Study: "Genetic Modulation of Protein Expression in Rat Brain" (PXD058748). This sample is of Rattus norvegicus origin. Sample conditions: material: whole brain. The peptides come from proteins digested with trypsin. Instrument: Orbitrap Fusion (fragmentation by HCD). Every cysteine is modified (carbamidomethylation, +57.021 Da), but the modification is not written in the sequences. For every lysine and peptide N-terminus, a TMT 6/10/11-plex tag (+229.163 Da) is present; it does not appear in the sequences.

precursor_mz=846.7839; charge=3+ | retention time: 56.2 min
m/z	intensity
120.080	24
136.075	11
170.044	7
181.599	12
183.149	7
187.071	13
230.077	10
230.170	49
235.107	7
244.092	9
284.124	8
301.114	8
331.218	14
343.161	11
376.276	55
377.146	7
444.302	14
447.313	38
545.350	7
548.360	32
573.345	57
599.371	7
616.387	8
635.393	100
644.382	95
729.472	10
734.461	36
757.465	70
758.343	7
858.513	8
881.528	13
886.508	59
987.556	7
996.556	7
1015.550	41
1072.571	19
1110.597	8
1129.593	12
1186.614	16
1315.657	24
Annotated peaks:
120.08  Imm-F
187.07  EG internal
230.08  ND internal
230.17  intact tag
244.09  EGG internal
301.11  EGGG internal
331.22  b1
343.16  LND internal
376.28  y1
377.15  NDF internal
444.30  b2
447.31  y2
545.35  a3
548.36  y3
573.35  b3
616.39  a4
635.39  y4
644.38  b4
729.47  a5
734.46  y5
757.47  b5
858.51  a6
881.53  y6
886.51  b6
987.56  a7
996.56  y7
1015.55  b7
1072.57  b8
1110.60  y8
1129.59  b9
1186.61  b10
1315.66  b11
Hits:
* TLEALEEGGGELNDFVSTAK | high
Mods: only the fixed ones
Chemical formula: C105[13C]8H182N24[15N]2O39
Calculated monoisotopic mass: 2537.3267 Da
Mass error: +1.3 ppm
Explained intensity: 93%
Bond coverage: 19 of 19
Species: Rattus norvegicus
Neutral mass: 2537.330 Da